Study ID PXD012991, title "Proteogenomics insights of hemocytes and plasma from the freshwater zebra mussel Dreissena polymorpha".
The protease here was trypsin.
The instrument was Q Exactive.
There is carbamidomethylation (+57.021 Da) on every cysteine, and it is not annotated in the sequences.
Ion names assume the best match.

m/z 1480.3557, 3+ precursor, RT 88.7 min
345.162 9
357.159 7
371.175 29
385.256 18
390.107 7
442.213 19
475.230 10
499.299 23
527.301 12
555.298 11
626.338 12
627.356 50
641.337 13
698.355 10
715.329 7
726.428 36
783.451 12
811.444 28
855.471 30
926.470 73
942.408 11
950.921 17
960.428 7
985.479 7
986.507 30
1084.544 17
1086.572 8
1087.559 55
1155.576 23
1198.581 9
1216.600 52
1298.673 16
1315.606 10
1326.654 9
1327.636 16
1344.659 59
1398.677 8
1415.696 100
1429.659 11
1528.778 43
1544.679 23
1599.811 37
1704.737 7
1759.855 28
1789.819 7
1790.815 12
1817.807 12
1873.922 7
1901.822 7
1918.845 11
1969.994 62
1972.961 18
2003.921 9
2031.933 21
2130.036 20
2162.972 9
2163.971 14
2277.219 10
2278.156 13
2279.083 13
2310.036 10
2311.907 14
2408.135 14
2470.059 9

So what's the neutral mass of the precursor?
4438.045 Da; that is (m/z − 1.00728) times 3.

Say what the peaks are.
{"385.256": "y3", "499.299": "y4", "627.356": "y5", "726.428": "y6", "855.471": "y7", "986.507": "y8", "1087.559": "y9", "1216.600": "y10", "1344.659": "y11", "1415.696": "y12", "1528.778": "y13", "1599.811": "y14", "1759.855": "y15", "1969.994": "y17", "2130.036": "y18", "2408.135": "y20", "527.301": "b4", "641.337": "b5", "698.355": "b6", "811.444": "b7", "926.470": "b8", "1084.544": "b10", "1155.576": "b11", "1315.606": "b12", "1429.659": "b13", "715.329": "b13^2", "1544.679": "b14", "1817.807": "b16", "1918.845": "b17", "2031.933": "b18", "2162.972": "b19", "2310.036": "b20", "2470.059": "b21", "1198.581": "y10-18", "1326.654": "y11-18", "1327.636": "y11-17", "1398.677": "y12-17", "1901.822": "b17-17", "950.921": "b17-18^2", "783.451": "a7", "2003.921": "a18", "345.162": "internal LCA", "371.175": "internal CPL", "390.107": "internal CND", "442.213": "internal PLCA", "555.298": "internal PLCAL", "626.338": "internal PLCALA", "2163.971": "b19+i"}

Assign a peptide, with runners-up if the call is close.
IREQNGIDGTACNDCLTIMFCPLCALAQETMEVQNIPR
P(correct): 99%